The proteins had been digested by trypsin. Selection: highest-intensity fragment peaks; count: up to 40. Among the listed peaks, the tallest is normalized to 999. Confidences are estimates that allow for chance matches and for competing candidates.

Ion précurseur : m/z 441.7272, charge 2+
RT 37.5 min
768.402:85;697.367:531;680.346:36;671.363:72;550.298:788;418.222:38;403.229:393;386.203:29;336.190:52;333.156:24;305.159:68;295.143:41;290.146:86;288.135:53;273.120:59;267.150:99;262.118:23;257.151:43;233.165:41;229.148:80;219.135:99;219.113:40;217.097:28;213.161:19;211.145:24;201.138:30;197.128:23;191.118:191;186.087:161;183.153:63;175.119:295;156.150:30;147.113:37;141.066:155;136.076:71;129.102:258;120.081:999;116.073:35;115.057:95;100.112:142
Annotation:
y1+ +R: 175.12
y2+ +D: 290.15
y3+ +L: 403.23
y4+ +F: 550.30
y5+ +F: 697.37
y6+ +A: 768.40
b3+ +GGA: 186.09
b4+ +F: 333.16
y2-NH3+: 273.12
y3-NH3+: 386.20
y5-NH3+: 680.35
a4+: 305.16
int AF-CO: 191.12
int AF: 219.11
int FF-CO: 267.15
int FF: 295.14
immonium F: 120.08
Hits:
  GGAFFLDR - confident, 99%
PTMs: none
Calculated monoisotopic mass: 881.4396 Da
Error: +0.3 ppm
Matched intensity: 72%
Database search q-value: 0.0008
Observed mass: 881.440 Da
Termini: one end was not made by the enzyme
Order not shown by the fragments: none